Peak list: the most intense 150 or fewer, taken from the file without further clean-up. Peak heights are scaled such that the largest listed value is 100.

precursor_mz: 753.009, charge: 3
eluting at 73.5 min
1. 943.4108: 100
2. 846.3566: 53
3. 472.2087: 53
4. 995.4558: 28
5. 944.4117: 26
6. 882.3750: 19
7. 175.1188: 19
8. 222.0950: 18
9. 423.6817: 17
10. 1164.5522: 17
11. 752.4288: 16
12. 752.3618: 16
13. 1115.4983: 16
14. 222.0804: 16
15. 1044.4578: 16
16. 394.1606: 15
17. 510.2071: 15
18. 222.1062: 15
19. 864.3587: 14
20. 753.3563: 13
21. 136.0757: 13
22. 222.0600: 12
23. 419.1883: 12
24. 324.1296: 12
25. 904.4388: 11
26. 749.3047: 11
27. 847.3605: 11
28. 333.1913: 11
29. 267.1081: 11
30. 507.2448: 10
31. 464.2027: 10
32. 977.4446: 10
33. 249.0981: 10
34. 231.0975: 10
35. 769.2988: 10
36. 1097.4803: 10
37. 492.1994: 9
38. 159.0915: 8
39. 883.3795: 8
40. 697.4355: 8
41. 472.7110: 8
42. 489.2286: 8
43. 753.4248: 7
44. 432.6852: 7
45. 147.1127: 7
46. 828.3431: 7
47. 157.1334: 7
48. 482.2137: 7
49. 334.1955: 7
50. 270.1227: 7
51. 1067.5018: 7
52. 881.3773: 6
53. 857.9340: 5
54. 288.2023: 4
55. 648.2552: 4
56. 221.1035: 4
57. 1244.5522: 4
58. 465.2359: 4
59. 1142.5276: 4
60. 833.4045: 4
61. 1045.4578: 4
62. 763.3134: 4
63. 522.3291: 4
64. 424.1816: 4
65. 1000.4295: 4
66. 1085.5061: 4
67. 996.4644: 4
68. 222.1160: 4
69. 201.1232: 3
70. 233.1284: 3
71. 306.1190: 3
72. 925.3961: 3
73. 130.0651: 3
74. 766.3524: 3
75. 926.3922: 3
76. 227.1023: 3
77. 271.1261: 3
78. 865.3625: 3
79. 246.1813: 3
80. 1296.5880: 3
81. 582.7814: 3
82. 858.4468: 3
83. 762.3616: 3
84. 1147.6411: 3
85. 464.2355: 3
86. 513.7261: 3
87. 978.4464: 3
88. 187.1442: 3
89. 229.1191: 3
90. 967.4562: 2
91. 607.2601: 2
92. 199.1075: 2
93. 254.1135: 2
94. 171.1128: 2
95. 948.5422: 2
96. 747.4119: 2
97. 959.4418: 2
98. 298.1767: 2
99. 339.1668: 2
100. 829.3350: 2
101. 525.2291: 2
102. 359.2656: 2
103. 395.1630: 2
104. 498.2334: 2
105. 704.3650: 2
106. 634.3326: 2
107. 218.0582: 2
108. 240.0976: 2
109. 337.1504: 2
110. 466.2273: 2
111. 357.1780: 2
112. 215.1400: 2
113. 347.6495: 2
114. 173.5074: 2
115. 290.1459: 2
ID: EHGWPSSTLFATPPTNDEDR
Est. probability: 99%
Next best: none close
Modified residues: none
Calculated monoisotopic mass: 2256.0083 Da
Matched intensity: 61%
Bond coverage: 16 of 19
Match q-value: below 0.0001
Protein match: Protein cbbY (KK1_029012, A0A151S3G2)
Peak identities:
175.1188,y1
290.1459,y2
419.1883,y3
648.2552,y5
749.3047,y6
846.3566,y7
423.6817,y7^2
943.4108,y8
472.2087,y8^2
1044.4578,y9
1115.4983,y10
967.4562,y17^2
267.1081,b2
324.1296,b3
510.2071,b4
607.2601,b5
347.6495,b6^2
882.3750,b8
995.4558,b9
498.2334,b9^2
1142.5276,b10
828.3431,y7-18
829.3350,y7-17
925.3961,y8-18
513.7261,y9-18^2
1097.4803,y10-18
1244.5522,y11-18
249.0981,b2-18
306.1190,b3-18
492.1994,b4-18
763.3134,b7-18
864.3587,b8-18
432.6852,b8-18^2
977.4446,b9-18
489.2286,b9-18^2
1296.5880,b12-18
482.2137,a4
171.1128,internal TP-28
187.1442,internal TL-28
199.1075,internal TP
215.1400,internal TL
525.2291,internal PPTND
159.0915,imm W
424.1816,y7^2 isotope
472.7110,y8^2 isotope
847.3605,y7 isotope
865.3625,b8-18 isotope
883.3795,b8 isotope
926.3922,y8-18 isotope
944.4117,y8 isotope
978.4464,b9-18 isotope
996.4644,b9 isotope
1045.4578,y9 isotope
Apparently also in the isolation window: IDIPYAASEEELR [z=2] - b2 229.1191, y2 288.2023, y6 762.3616, y7 833.4045, y8 904.4388, y9 1067.5018, y10 1164.5522

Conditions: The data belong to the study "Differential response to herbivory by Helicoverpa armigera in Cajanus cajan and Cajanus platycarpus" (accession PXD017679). This one is from Cajanus cajan. The sample: material: leaf. Protease: trypsin. MS/MS acquired on Q Exactive HF.